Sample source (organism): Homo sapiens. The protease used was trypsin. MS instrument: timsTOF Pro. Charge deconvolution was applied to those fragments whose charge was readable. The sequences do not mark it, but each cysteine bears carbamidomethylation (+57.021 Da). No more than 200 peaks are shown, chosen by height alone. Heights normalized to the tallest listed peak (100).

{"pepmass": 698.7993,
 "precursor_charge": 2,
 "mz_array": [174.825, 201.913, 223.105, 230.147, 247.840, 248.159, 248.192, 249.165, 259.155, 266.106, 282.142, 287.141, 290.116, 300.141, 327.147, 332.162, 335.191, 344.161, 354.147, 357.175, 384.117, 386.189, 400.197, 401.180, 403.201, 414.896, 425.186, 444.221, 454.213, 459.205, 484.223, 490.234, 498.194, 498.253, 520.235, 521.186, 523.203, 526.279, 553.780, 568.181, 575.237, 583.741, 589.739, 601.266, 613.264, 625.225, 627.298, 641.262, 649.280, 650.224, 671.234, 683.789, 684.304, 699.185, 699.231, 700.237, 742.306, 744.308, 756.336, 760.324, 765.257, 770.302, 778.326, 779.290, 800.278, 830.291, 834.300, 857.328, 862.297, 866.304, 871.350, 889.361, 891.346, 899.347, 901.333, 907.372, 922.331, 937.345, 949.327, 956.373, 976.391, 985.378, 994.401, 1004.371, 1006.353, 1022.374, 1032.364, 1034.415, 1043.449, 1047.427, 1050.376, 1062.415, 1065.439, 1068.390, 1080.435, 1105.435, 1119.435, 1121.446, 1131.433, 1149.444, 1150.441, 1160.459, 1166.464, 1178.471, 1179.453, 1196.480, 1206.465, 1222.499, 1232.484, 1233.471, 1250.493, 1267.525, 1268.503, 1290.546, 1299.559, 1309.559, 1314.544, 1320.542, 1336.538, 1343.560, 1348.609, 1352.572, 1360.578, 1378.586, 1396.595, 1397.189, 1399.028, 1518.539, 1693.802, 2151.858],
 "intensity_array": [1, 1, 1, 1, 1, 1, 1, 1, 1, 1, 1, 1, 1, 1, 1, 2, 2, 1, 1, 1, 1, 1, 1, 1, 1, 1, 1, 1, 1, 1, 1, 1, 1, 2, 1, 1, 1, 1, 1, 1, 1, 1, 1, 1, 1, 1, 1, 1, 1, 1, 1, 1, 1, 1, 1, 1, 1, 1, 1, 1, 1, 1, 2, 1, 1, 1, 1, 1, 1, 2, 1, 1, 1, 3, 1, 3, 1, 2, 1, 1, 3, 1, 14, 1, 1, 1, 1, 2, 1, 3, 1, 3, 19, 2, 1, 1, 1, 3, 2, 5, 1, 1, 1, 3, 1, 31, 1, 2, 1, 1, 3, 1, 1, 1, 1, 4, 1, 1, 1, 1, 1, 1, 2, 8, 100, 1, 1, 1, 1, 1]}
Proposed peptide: SLMASEEEYSTK + a sodium ion in place of a proton (+21.982 Da) (site open) - 90%
Observed mass: 1395.584 Da
Identified fragments:
230.147,y2-H2O
248.159,y2
290.116,internal MAS
332.162,b3
335.191,y3
403.201,b4
490.234,b5
498.253,y4
589.739,y10-H2O++
613.264,a6
627.298,y5
641.262,b6
742.306,a7
756.336,y6
770.302,b7
871.350,a8
889.361,y7-H2O
899.347,b8
907.372,y7
976.391,y8-H2O
994.401,y8
1034.415,a9
1047.427,y9-H2O
1062.415,b9
1065.439,y9
1121.446,a10
1131.433,b10-H2O
1149.444,b10
1150.441,b10 isotope
1178.471,y10-H2O
1179.453,y10-NH3
1196.480,y10
1222.499,a11
1232.484,b11-H2O
1250.493,b11
1309.559,y11
1396.595,precursor